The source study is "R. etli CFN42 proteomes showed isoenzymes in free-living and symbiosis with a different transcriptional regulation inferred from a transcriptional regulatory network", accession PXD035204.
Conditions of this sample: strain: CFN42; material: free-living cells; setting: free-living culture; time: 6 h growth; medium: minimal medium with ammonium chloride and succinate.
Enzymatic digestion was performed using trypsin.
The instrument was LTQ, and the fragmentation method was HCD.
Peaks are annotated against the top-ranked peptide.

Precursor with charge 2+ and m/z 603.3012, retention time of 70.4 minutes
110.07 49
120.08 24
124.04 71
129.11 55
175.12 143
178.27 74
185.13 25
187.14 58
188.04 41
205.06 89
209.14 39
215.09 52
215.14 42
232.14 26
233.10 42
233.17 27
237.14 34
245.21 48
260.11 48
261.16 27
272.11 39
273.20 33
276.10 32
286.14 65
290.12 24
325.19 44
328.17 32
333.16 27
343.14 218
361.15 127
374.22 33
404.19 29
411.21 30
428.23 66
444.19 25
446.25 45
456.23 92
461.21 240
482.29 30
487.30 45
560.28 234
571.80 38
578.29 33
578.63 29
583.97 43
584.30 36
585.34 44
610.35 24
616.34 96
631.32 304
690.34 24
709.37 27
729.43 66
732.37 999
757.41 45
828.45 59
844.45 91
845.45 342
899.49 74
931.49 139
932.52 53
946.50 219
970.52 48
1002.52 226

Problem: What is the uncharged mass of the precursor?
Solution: It is 1204.588 Da, since (m/z − 1.00728) × 2 gives that value.

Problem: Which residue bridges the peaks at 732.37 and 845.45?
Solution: The peaks are 113.08 apart, matching leucine or isoleucine (L/I) with residue mass 113.08.

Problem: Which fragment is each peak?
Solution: 175.12 = y1, 187.14 = int TI-CO, 215.09 = int MT-H2O, 215.14 = int TI, 233.10 = int MT, 260.11 = b3, 272.11 = int GMT-H2O, 290.12 = int GMT, 333.16 = a4, 343.14 = b4-H2O, 361.15 = b4, 404.19 = y3, 444.19 = y4-NH3, 456.23 = b5-H2O, 461.21 = y4, 560.28 = y5, 631.32 = y6, 732.37 = y7, 845.45 = y8, 946.50 = y9

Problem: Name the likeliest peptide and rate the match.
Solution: AGMTITAVGNDR
Confidence in the match: 99%

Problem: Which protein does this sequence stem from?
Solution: ATP phosphoribosyltransferase (hisG, Q2KC02), residues 24 to 35.

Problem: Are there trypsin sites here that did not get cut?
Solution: Zero.

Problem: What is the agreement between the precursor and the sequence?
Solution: Theoretical m/z = 603.3008, thus error = +0.7 ppm.